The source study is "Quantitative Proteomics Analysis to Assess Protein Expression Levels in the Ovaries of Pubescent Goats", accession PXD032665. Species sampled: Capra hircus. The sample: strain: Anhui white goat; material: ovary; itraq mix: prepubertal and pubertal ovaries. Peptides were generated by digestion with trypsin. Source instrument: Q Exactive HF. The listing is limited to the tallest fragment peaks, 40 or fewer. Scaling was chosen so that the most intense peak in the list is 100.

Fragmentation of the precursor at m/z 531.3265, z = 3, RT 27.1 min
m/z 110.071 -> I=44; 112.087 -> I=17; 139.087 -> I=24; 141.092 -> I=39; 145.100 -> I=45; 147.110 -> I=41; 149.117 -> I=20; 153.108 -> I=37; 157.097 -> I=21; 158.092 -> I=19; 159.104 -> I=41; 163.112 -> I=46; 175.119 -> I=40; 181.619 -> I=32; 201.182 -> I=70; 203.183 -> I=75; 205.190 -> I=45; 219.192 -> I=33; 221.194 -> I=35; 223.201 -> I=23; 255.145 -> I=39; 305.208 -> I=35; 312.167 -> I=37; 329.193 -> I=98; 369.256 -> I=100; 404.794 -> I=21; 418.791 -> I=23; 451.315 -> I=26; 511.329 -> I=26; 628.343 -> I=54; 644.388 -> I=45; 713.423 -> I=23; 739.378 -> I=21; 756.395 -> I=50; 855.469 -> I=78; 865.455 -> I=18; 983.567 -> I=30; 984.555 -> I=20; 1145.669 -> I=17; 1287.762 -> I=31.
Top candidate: (itraq8)-K(itraq8)VQGLEGPR (prob. 99%)
Calculated mass: 1590.9667 Da | Precursor error: -5.7 ppm | Share of listed intensity explained: 39% | Cleavages seen: 6 of 8 | Order taken from the database: L5-E6, G7-P8
Fragment ions:
* 175.119 = y1
* 329.193 = y3
* 628.343 = y6
* 756.395 = y7
* 855.469 = y8
* 369.256 = b1++
* 418.791 = b2++
* 511.329 = b4++
* 158.092 = y1-NH3
* 255.145 = y2-NH3
* 312.167 = y3-NH3
* 739.378 = y7-NH3
* 112.087 = Imm-R-NH3